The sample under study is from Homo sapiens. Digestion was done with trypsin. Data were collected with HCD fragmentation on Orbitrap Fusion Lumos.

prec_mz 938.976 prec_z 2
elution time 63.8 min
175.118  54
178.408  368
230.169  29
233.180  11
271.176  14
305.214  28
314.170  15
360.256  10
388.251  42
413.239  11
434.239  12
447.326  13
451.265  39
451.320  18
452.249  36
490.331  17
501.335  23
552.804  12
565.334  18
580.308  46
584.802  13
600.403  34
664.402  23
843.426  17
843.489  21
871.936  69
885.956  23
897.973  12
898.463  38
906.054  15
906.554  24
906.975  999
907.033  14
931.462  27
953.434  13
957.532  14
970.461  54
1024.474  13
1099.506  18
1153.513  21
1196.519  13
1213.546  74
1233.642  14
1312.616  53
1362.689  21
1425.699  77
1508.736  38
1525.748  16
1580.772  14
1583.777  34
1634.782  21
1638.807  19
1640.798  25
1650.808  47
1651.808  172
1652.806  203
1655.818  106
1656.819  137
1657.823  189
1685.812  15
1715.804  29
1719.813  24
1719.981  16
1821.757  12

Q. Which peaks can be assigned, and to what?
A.
175.118,y1
271.176,y2-NH3
305.214,tag ion
434.239,y3-NH3
451.265,y3
452.249,b1
501.335,b2-CH4SO
565.334,b2
580.308,y4
600.403,b3-CH4SO
664.402,b3
843.489,b5-CH4SO
906.975,precursor-CH4SO++
953.434,y7-NH3
957.532,b6-CH4SO
970.461,y7
1099.506,y8
1196.519,y9-NH3
1213.546,y9
1233.642,b8-CH4SO
1312.616,y10
1362.689,b9-CH4SO
1425.699,y11
1525.748,b10-CH4SO
1685.812,b11-NH3

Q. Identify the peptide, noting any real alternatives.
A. (tmtpro)-M(ox)LVNENFEEYLR (very strong, 99%)

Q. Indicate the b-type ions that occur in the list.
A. b1, b2 and b3.

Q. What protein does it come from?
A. Retinol-binding protein 1 (RBP1, P09455), residues 11 to 22.

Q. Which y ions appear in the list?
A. y1, y3, y4, y7, y8, y9, y10 and y11.

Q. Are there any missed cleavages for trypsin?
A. Count: 0.